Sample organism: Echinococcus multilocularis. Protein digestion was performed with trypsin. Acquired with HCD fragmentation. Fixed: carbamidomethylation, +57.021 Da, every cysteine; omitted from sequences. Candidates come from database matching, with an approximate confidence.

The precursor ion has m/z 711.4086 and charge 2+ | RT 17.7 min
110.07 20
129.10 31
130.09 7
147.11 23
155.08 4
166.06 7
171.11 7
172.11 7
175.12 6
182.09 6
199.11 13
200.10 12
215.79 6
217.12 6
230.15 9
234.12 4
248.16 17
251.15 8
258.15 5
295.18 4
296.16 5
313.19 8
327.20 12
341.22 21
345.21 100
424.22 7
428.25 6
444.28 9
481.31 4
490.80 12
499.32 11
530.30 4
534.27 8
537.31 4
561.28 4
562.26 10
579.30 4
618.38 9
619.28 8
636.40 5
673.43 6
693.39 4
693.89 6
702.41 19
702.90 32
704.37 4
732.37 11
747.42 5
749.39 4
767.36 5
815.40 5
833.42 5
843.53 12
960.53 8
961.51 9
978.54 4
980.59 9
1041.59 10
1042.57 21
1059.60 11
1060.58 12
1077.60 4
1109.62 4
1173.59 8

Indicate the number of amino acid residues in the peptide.
Residues: 13.

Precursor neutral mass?
Taking the proton mass 1.00728 off the m/z and then multiplying by 2 gives 1420.803 Da.

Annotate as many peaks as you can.
147.11 y1 +K
248.16 y2 +T
345.21 y3 +P
444.28 y4 +V
673.43 y6 +TK
843.53 y8 +GI
980.59 y9 +H
490.80 y9++
1109.62 y10 +E
200.10 b2 +QA
313.19 b3 +L
749.39 b7
978.54 b9 +TK
1077.60 b10 +V
129.10 y1-H2O
130.09 y1-NH3
230.15 y2-H2O
327.20 y3-H2O
182.09 b2-H2O
295.18 b3-H2O
296.16 b3-NH3
424.22 b4-H2O
561.28 b5-H2O
562.26 b5-NH3
619.28 b6-NH3
732.37 b7-NH3
833.42 b8-NH3
960.53 b9-H2O
961.51 b9-NH3
1059.60 b10-H2O
1060.58 b10-NH3
530.30 b10-H2O++
172.11 a2
702.41 p-H2O++
702.90 p-NH3++
171.11 int GI
199.11 int PT
110.07 imm H

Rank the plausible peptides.
QALEHGITKVPTK, probability 0.99

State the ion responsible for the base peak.
mz=345.21; ion=y3; description=the last 3 residues (PTK), charge 1+